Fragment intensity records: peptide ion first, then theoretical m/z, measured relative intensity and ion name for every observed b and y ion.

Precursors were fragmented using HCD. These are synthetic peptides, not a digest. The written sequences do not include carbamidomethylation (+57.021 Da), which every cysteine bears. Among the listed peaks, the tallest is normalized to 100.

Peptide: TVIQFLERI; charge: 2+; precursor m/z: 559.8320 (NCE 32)
201.123 68 b2
265.668 1 y4 2+
288.203 10 y2
314.207 8 b3
403.232 3 y6 2+
417.246 14 y3
442.266 2 b4
459.774 3 y7 2+
530.330 24 y4
677.398 90 y5
805.457 94 y6
918.541 100 y7
1017.609 2 y8

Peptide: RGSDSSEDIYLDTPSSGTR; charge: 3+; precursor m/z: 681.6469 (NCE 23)
175.119 2 y1
302.656 25 y6 2+
353.180 10 y7 2+
417.665 12 b8 2+
467.235 9 y9 2+
474.207 27 b9 2+
507.252 3 y5
548.767 15 y10 2+
555.739 54 b10 2+
590.253 3 b6
604.305 87 y6
605.309 19 y11 2+
612.281 26 b11 2+
669.794 11 b12 2+
705.353 31 y7
719.295 3 b7
720.318 38 b13 2+
820.380 98 y8
834.322 50 b8
933.464 39 y9
947.406 100 b9
1096.527 20 y10
1110.470 61 b10
1223.554 3 b11
1338.581 8 b12
1439.629 3 b13

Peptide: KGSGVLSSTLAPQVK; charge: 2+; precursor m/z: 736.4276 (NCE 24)
147.113 20 y1
246.181 18 y2
273.156 4 b3
330.177 4 b4
374.240 4 y3
429.246 25 b5
471.293 97 y4
542.330 48 y5
613.841 11 b13 2+
629.362 13 b7
655.414 8 y6
663.375 8 b14 2+
672.380 5 y14 2+
716.394 8 b8
756.461 5 y7
817.441 7 b9
843.493 15 y8
930.525 52 y9
1001.563 100 b11
1043.609 35 y10
1199.699 5 y12
1226.674 29 b13
1286.731 8 y13
1325.742 22 b14
1343.753 28 y14

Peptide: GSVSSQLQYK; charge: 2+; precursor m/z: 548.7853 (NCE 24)
145.061 5 b2
147.113 7 y1
244.129 6 b3
310.176 17 y2
331.161 13 b4
383.708 1 y6 2+
427.224 4 y7 2+
438.235 9 y3
476.759 20 y8 2+
520.275 1 y9 2+
546.252 2 b6
551.319 13 y4
659.336 2 b7
679.377 12 y5
766.409 42 y6
787.394 2 b8
853.441 100 y7
950.458 2 b9
952.510 9 y8